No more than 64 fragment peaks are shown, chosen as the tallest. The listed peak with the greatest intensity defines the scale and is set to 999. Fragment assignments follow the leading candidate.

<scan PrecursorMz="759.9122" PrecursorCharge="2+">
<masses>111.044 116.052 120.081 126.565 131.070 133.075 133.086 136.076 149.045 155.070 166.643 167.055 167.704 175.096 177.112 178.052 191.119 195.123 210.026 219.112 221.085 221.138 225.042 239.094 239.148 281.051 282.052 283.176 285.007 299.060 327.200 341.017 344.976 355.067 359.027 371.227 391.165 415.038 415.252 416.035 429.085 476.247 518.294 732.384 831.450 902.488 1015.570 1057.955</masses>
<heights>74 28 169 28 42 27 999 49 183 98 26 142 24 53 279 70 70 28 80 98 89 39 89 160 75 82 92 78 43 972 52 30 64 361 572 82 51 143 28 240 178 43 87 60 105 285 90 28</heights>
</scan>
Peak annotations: y4 = 518.294, y6 = 732.384, y7 = 831.450, y8 = 902.488, y9 = 1015.570, b2 = 219.112, b4 = 391.165, a2 = 191.119, F immonium = 120.081
Likeliest peptide: FAGDLLAVVDTLER - 0.90
Modified residues: none | Elemental formula: C68H111N17O22 | Explained intensity: 15% | Bonds covered: 7 of 13 | Measured neutral mass: 1517.810 Da

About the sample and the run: Protein digestion was performed with trypsin. Mass spectrometer: Orbitrap Fusion. Fragment m/z values are singly charged equivalents where a charge could be assigned, and as recorded otherwise.